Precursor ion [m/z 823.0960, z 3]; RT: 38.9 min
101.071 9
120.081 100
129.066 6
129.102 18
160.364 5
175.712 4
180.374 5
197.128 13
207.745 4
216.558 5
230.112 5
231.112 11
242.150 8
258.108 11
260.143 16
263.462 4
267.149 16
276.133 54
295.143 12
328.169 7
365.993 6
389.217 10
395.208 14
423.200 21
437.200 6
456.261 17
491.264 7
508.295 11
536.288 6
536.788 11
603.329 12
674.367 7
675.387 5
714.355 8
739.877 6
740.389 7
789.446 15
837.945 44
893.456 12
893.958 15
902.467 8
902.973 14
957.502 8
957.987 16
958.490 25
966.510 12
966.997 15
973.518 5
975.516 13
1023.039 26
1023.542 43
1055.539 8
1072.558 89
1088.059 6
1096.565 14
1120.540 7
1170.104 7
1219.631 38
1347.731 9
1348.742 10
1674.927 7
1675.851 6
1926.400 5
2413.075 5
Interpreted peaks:
y7	789.446
y9 +AD	975.516
y10 +P	1072.558
y10^2+	536.788
y11 +F	1219.631
y12 +K	1347.731
y12^2+	674.367
y13^2+ +M	739.877
y15^2+ +PV	837.945
y16^2+ +E	902.467
y17^2+ +Q	966.510
y18^2+ +L	1023.039
y19^2+ +F	1096.565
y20^2+ +F	1170.104
b2 +GA	129.066
b3 +F	276.133
b4 +F	423.200
b5 +L	536.288
b10	1120.540
y1-H2O	129.102
y9-H2O	957.502
y9-NH3	958.490
y10-NH3	1055.539
y16-H2O^2+	893.456
y16-NH3^2+	893.958
y17-NH3^2+	957.987
y19-NH3^2+	1088.059
a2	101.071
a4	395.208
internal PV	197.128
internal QE-CO	230.112
internal LQ	242.150
internal QE	258.108
internal MK	260.143
internal FF-CO	267.149
internal FF	295.143
internal PVM	328.169
internal FLQ	389.217
internal PVMK	456.261
internal PVMKF	603.329
imm(F)	120.081
y16^2+ isotope	902.973
y18^2+ isotope	1023.542
y12 isotope	1348.742
First choice: GAFFLQEPVMKFPADNTLNSLK
Chance of being right: 99%
Modifications: none | Mass error: +1.8 ppm | Intensity explained: 86% | Bonds covered: 12 of 21 | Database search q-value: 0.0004 | Precursor neutral mass: 2466.266 Da

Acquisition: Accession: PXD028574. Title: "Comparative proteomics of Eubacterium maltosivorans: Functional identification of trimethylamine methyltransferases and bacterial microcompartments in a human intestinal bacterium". The specimen is from Eubacterium maltosivorans. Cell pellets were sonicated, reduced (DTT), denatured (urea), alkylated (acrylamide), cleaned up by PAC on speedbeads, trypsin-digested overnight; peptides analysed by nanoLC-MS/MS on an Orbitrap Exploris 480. Conditions of this sample: material: cells; medium: basal medium with 2.5 g/L peptone and 2.5 g/L yeast extract; treatment: betaine; dose: 20 mM; time: late exponential phase. Cleavage enzyme: trypsin. Spectra were recorded on Orbitrap Exploris 480 using HCD fragmentation.